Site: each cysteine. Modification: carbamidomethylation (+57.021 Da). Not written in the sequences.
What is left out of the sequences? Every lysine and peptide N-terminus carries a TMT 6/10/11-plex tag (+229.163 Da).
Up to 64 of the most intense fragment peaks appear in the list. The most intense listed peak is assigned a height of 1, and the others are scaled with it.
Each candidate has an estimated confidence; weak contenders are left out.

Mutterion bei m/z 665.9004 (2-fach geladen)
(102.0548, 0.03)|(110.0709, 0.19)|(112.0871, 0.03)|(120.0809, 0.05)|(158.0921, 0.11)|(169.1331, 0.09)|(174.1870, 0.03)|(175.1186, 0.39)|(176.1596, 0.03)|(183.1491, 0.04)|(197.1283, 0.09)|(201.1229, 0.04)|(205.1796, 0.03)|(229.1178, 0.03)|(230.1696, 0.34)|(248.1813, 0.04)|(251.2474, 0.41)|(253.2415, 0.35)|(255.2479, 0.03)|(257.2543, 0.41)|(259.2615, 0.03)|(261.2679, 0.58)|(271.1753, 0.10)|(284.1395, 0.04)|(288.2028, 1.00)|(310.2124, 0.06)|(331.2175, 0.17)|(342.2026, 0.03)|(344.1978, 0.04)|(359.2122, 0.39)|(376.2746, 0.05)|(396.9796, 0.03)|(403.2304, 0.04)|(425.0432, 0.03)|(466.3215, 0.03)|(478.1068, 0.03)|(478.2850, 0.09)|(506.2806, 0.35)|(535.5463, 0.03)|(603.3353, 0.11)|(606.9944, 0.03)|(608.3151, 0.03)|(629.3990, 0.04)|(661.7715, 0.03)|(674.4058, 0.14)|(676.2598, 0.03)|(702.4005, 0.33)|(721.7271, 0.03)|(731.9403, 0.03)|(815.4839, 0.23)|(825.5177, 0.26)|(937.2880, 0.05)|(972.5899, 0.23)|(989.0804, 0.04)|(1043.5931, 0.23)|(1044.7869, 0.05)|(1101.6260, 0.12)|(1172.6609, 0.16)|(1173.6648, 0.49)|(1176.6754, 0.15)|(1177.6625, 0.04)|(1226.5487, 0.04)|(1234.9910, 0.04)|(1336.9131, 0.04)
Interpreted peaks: no assignments
Rank 1: no reliable match
Observed mass: 1329.786 Da

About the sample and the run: Source organism: Mytilus galloprovincialis. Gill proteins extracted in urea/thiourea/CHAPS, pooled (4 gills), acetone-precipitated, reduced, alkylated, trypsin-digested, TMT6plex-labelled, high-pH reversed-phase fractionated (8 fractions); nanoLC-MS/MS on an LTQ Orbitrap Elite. Sample details: run type: fraction series; material: gills; mixed conditions: control, solvent control (acetone) and TDCPP 10 µg/L at 7 and 28 days; extract: high pH reversed-phase peptide fraction; fraction: fraction 5. The digestion used trypsin. The measurements were made on LTQ Orbitrap Elite.